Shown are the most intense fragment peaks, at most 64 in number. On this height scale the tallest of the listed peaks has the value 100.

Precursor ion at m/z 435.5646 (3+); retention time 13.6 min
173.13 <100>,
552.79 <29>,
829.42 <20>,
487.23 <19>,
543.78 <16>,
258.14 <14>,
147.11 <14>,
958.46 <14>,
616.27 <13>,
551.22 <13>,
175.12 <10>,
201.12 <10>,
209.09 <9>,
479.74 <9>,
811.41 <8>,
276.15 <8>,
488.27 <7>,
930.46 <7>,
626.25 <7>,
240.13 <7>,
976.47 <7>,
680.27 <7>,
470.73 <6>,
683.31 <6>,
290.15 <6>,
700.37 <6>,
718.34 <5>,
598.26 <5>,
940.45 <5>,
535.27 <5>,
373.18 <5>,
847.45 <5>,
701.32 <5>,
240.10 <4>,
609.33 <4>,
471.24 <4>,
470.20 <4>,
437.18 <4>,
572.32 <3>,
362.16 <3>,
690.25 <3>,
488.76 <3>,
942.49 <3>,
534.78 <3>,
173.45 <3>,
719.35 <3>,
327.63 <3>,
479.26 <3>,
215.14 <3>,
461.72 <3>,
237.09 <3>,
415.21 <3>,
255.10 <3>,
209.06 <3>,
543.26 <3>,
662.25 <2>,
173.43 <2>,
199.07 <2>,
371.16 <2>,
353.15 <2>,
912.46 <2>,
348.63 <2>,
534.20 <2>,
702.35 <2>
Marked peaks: y1+ +K (147.11), y2+ +E (276.15), y9++ (552.79), y10++ +L (609.33), b2+ +SL (201.12), y2-H2O+ (258.14), y8-H2O++ (479.26), y9-H2O++ (543.78), a2+ (173.13), int EQER (543.26)
Peptide matches: {"SLEQERASKEK": "99%"}
Modifications: none; Theoretical neutral mass: 1303.6732 Da; Precursor error: -0.9 ppm; Share of listed intensity explained: 40%; Bond coverage: 4 of 10; Taxon: Clostridioides difficile; Precursor neutral mass: 1303.672 Da

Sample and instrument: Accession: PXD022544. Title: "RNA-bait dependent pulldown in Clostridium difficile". Sample organism: Clostridioides difficile 630. Experimental condition: strain: 630; material: cell lysate; extract: RNA-bait pull-down eluate (streptavidin beads). The digestion used trypsin. Instrument: Orbitrap Fusion (fragmentation by HCD).